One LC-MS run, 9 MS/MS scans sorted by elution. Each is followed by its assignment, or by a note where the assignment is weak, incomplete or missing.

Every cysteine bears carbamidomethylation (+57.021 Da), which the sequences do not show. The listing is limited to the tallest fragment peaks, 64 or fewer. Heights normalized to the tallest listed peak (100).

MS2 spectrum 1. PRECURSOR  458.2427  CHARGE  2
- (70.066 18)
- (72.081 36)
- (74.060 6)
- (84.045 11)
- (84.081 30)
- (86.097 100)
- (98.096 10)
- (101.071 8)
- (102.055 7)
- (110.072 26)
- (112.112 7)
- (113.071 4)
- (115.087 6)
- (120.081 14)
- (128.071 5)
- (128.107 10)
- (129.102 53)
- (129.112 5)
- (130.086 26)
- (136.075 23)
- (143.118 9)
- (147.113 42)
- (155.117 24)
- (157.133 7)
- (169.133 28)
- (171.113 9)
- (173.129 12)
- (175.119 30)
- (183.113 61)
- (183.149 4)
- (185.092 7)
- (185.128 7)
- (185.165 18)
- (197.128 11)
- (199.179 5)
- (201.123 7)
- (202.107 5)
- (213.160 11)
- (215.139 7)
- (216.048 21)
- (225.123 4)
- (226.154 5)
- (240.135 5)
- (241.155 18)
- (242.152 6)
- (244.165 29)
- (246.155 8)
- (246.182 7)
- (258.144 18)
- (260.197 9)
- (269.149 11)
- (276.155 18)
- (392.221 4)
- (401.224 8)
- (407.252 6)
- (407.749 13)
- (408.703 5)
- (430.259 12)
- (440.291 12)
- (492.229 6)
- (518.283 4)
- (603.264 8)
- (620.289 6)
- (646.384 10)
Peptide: [+26.0157]-VGIQTDEK
How sure: 85%
Matched intensity: 49%; Species: Mus musculus; Order taken from the database: V1-G2, T5-D6
Annotation: immonium V (72.081), immonium T (74.060), immonium E-18 (84.045), immonium K-17 (84.081), immonium L/I (86.097), a1 (98.096), immonium Q (101.071), immonium E (102.055), y1-18 (129.102), y1-17 (130.086), y1 (147.113), a2 (155.117), b2 (183.113), y2-18 (258.144), y2 (276.155), y4 (492.229), y5-17 (603.264), y5 (620.289)

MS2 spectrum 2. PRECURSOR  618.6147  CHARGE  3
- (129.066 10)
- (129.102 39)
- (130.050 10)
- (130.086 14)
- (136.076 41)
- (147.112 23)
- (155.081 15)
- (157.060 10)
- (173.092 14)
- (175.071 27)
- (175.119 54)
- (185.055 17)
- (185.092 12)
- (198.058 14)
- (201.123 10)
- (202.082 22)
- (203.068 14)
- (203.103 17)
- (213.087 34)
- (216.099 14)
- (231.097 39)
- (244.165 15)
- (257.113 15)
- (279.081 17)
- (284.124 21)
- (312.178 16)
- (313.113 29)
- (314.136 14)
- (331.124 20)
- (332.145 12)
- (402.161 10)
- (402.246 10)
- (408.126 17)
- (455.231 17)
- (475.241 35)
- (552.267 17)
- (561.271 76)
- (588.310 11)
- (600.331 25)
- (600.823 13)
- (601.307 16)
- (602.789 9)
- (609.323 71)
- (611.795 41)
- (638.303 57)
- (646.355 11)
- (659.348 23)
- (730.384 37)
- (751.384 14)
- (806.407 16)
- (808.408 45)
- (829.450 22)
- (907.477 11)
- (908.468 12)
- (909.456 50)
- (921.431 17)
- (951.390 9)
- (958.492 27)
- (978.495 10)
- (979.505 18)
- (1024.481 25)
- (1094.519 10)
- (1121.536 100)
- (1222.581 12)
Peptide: DSQATETPDTGLYYHR
How sure: 99%
Matched intensity: 60%; Species: Mus musculus; Order taken from the database: D1-S2, T5-E6
Annotation: immonium Y (136.076), internal AT-18 (155.081), internal AT (173.092), a2 (175.071), y1 (175.119), b2-18 (185.055), internal PD-28 (185.092), b2 (203.068), internal TE-28 (203.103), internal PD (213.087), internal SQ (216.099), internal TE (231.097), y2 (312.178), b3-18 (313.113), internal TPD (314.136), b3 (331.124), internal TET (332.145), b4 (402.161), y7^2 (455.231), y3 (475.241), y9-18^2 (552.267), y9^2 (561.271), y10-18^2 (602.789), y10^2 (611.795), y4 (638.303), y5 (751.384), y6 (808.408), y7 (909.456), y8 (1024.481), y9 (1121.536), y10 (1222.581)

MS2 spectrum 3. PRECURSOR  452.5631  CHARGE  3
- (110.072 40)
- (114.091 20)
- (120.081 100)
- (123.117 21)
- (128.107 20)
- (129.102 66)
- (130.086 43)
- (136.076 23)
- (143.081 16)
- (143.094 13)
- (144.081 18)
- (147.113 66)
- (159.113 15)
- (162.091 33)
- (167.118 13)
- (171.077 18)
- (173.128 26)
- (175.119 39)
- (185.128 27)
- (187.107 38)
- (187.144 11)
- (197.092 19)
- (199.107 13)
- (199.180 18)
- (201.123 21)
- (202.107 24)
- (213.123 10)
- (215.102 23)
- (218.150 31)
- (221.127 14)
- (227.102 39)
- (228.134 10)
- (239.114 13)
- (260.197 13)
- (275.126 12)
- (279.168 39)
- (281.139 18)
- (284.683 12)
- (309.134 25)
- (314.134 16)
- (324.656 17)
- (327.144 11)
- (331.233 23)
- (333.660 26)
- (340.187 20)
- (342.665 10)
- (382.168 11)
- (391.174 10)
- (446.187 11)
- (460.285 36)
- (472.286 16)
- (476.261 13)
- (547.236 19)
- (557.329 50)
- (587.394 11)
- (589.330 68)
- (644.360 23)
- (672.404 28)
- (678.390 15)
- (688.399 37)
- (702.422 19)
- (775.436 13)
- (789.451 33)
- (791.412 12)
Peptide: [+42.0106]-FHHTFSPEIAK
How sure: 60%
Annotation: immonium H (110.072), immonium F (120.081), y1-18 (129.102), y1-17 (130.086), y1 (147.113), a1 (162.091), y2-17 (201.123), y2 (218.150), y5^2 (279.168), b2-18 (309.134), internal SPE (314.134), b2 (327.144), y3 (331.233), internal PEI (340.187), b6-18^2 (391.174), b4-18 (547.236), y5 (557.329), y6 (644.360)

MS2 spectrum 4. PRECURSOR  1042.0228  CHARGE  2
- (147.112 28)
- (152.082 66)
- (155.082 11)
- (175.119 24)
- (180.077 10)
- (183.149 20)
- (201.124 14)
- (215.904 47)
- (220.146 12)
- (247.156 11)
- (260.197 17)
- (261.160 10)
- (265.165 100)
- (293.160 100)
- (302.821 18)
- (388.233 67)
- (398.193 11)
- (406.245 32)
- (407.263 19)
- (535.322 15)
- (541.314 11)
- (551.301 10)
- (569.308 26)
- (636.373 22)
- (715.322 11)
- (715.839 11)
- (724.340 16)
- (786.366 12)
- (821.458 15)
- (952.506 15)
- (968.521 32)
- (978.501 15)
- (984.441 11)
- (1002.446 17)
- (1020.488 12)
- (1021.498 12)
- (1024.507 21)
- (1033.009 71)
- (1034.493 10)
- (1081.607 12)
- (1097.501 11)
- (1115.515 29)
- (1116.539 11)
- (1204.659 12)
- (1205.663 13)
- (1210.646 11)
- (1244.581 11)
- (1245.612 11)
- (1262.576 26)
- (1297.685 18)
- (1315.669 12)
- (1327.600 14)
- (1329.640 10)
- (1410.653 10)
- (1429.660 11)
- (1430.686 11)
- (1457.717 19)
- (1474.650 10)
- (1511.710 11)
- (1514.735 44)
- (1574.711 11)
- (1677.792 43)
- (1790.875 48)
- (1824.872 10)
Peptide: [+42.0106]-HILYGCSEIFNATQFIK
How sure: 85%
Matched intensity: 71%; Species: Mus musculus; Order taken from the database: N11-A12
Annotation: y1 (147.112), a1 (152.082), b1 (180.077), y2 (260.197), internal IF (261.160), a2 (265.165), b2 (293.160), b3-18 (388.233), b3 (406.245), y3 (407.263), y4 (535.322), y9^2 (541.314), b4-18 (551.301), b4 (569.308), y5 (636.373), b12-18^2 (715.322), b12^2 (724.340), b6 (786.366), y7 (821.458), y8 (968.521), b8-18 (984.441), b8 (1002.446), p-18^2 (1033.009), y9 (1081.607), b9-18 (1097.501), b9 (1115.515), y10 (1210.646), b10-18 (1244.581), b10 (1262.576), y11 (1297.685), b12-18 (1429.660), y12 (1457.717), y13 (1514.735), y14 (1677.792), y15 (1790.875)

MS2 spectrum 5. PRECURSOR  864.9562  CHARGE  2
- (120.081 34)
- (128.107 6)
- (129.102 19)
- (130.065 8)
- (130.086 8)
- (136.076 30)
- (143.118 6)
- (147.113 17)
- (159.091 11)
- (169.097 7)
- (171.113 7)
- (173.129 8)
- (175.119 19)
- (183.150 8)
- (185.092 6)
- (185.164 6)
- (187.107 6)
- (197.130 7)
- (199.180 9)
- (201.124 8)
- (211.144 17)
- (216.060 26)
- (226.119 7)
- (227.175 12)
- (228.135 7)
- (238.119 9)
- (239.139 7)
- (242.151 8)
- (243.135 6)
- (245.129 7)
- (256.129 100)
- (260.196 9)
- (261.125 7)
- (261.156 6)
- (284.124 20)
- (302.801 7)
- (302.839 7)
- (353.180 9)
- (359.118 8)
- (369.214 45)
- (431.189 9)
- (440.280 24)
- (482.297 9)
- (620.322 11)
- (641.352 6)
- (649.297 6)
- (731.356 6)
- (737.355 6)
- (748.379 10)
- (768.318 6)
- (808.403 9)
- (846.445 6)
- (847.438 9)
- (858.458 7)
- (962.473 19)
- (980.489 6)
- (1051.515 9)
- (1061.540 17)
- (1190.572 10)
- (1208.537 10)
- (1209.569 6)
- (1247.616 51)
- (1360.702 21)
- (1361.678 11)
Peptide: [+42.0106]-VNIIGEVVDQGSTDLK
How sure: 85%
Matched intensity: 48%; Species: Mus musculus; Order taken from the database: V1-N2, V8-D9, G11-D14
Annotation: y1-18 (129.102), y1-17 (130.086), internal IG-28 (143.118), y1 (147.113), internal IG (171.113), internal II-28 (199.180), internal II (227.175), a2 (228.135), b2-18 (238.119), b2 (256.129), y2 (260.196), b3 (369.214), b4 (482.297), y6 (620.322), y7-17 (731.356), y7 (748.379), y9 (962.473), y10 (1061.540), y11 (1190.572), y12 (1247.616), y13 (1360.702)

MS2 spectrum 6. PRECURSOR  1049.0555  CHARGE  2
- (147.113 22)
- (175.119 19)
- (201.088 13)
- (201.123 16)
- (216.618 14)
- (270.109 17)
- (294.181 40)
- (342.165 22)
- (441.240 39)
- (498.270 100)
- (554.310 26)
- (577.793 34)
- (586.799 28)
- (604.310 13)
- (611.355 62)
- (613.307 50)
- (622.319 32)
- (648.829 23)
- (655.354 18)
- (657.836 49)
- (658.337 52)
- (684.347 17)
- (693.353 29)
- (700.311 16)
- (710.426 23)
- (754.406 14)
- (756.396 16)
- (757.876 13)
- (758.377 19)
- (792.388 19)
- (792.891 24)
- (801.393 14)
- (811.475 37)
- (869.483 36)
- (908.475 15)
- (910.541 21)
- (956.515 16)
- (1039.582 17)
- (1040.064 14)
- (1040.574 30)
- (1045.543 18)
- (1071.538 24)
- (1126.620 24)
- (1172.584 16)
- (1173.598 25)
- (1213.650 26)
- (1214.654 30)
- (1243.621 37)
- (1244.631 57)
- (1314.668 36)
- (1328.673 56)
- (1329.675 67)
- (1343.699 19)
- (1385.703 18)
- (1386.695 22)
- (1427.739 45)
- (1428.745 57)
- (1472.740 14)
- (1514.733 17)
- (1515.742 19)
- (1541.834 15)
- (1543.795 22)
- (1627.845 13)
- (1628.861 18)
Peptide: [+42.0106]-LEGVLAEVAQHYQDTLIR
How sure: 85%
Matched intensity: 23%; Species: Mus musculus; Order taken from the database: L1-G3, Y12-I17
Annotation: y1 (175.119), b3 (342.165), b4 (441.240), b5 (554.310), b11-17^2 (586.799), b7 (754.406), y15-18^2 (869.483), y7 (908.475), p-18^2 (1040.064), p-18^2 isotope (1040.574), y8 (1045.543), b11-17 (1172.584), y9 (1173.598), y10 (1244.631), y11 (1343.699), y12 (1472.740), y13 (1543.795)

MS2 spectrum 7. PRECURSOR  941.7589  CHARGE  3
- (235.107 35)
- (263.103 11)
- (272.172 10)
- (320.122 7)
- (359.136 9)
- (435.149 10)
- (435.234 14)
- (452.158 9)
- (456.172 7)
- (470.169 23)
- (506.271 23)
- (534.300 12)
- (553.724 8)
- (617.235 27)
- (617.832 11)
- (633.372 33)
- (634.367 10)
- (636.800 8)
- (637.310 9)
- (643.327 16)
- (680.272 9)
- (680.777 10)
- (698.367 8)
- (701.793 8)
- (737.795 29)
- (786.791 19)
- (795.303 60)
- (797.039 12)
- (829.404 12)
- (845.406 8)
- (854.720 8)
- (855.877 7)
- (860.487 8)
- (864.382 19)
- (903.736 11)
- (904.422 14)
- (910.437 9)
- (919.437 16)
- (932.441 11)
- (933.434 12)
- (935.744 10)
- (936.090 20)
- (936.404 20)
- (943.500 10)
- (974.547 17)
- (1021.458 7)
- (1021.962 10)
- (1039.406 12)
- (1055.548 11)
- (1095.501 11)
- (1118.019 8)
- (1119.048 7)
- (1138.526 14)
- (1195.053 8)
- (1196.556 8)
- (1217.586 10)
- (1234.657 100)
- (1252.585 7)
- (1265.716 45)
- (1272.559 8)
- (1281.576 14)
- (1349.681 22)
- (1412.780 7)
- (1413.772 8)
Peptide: DFGDLSFTNVPQDDPYNNLVVYPR plus a calcium ion in place of two protons (+37.947 Da), site not determined
How sure: 90%
Species: Mus musculus
Annotation: a2 (235.107), b2 (263.103), y2 (272.172), b3 (320.122), b4 (435.149), y3 (435.234), y4 (534.300), y10^2 (617.832), y5 (633.372), y14-17^2 (855.877), y7 (860.487), y14^2 (864.382), p-18^3 (935.744), p-17^3 (936.090), y8 (974.547), y17^2 (1021.458), y17^2 isotope (1021.962), y19^2 (1138.526), y20^2 (1195.053), y10 (1234.657), y21^2 (1252.585), y22-17^2 (1272.559), y11 (1349.681)

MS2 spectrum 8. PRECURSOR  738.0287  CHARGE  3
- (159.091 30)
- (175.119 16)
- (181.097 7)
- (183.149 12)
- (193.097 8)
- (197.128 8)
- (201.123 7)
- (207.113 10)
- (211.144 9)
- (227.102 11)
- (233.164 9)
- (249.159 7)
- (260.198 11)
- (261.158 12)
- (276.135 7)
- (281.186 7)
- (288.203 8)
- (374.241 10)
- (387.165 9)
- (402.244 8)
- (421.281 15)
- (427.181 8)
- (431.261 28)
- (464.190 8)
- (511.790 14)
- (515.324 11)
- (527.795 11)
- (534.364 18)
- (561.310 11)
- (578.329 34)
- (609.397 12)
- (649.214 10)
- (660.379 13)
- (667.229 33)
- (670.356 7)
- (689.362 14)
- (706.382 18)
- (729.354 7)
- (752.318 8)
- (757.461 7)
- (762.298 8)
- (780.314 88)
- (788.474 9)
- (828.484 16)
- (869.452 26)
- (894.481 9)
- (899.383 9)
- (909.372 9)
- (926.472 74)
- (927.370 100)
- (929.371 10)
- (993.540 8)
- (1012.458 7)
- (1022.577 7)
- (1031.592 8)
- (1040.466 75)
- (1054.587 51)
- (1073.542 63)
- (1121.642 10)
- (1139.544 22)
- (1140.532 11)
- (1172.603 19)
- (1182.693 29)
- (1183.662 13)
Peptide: [+42.0106]-ADHGDEIFLVFGYQFGNIK
How sure: 65%
Annotation: internal IF-28 (233.164), y2 (260.198), internal IF (261.158), internal QF (276.135), y3 (374.241), y4 (431.261), b8^2 (464.190), y5-17 (561.310), y5 (578.329), b6-18 (649.214), b6 (667.229), y6-17 (689.362), y6 (706.382), a7 (752.318), b7-18 (762.298), b7 (780.314), y7 (869.452), a8 (899.383), b8-18 (909.372), y8 (926.472), b8 (927.370), b9 (1040.466), y9 (1073.542), b10 (1139.544), y10 (1172.603)

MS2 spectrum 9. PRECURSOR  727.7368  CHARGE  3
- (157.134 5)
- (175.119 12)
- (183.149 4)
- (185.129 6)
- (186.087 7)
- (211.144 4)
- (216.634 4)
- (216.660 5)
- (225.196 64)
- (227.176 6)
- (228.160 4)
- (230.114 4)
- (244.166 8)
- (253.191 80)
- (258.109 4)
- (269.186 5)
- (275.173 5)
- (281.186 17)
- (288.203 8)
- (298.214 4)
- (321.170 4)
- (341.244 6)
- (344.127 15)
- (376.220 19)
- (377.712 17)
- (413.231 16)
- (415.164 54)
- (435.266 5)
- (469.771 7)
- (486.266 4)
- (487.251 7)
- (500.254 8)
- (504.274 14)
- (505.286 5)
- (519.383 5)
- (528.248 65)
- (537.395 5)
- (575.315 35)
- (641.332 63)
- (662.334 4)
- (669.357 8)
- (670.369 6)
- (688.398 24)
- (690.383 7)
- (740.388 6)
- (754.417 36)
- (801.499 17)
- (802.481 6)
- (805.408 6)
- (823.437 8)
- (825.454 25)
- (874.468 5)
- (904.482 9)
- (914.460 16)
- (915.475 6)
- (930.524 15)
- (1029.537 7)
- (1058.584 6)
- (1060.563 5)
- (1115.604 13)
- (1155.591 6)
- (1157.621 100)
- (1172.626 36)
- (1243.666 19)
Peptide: [+26.0157]-MADAIILAIAGGQELLAQTQK
How sure: 80%
Annotation: internal AI-28 (157.134), internal AI (185.129), internal GQ (186.087), internal II (227.176), internal QT (230.114), internal QE (258.109), y2 (275.173), internal AII (298.214), b3 (344.127), y3 (376.220), b4 (415.164), y4-18 (486.266), y4-17 (487.251), a5 (500.254), y4 (504.274), b5 (528.248), y5 (575.315), b6 (641.332), y13-17^2 (670.369), y6 (688.398), b7 (754.417), b8 (825.454), y8 (930.524), y9 (1058.584), y10 (1115.604), y11-17 (1155.591), y11 (1172.626), y12 (1243.666)

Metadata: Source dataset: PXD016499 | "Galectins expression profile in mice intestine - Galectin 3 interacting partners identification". Sample source (organism): Mus musculus. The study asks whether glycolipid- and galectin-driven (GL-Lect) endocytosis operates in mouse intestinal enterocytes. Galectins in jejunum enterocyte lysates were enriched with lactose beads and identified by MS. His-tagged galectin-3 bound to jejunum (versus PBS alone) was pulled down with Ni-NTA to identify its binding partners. Digestion was done with trypsin. Fragmentation was carried out by HCD.